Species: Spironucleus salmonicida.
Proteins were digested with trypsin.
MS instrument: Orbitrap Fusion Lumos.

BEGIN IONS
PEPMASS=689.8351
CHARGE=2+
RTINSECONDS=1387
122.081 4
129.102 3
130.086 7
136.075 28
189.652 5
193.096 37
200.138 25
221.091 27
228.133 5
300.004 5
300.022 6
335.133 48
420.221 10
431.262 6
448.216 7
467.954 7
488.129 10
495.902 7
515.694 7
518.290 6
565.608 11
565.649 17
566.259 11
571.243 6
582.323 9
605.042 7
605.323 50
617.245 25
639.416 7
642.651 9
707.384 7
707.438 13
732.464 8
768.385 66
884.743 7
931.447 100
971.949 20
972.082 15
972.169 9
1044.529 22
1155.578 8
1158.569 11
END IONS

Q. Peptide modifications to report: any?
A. No, none.

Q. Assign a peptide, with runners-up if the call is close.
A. GYNIYYSSGNIK
Chance of being right: 99%

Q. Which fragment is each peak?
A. y1-H2O 129.102 | y1-NH3 130.086 | imm(Y) 136.075 | a2 193.096 | int. NI-CO 200.138 | b2 221.091 | int. NI 228.133 | b3 335.133 | a4 420.221 | y4 431.262 | b4 448.216 | y5 518.290 | y6 605.323 | y7 768.385 | y8 931.447 | y9 1044.529 | y10 1158.569

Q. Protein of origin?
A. Long chain fatty acid CoA ligase (SS50377_17330, S5U492), residues 341 to 352.

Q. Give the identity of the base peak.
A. The signal at m/z 931.447 corresponds to y8, namely the last 8 residues (YYSSGNIK), charge 1+.

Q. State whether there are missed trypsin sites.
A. It has none.

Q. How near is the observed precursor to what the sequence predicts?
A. The deviation from the calculated m/z of 689.8355 is -0.6 ppm.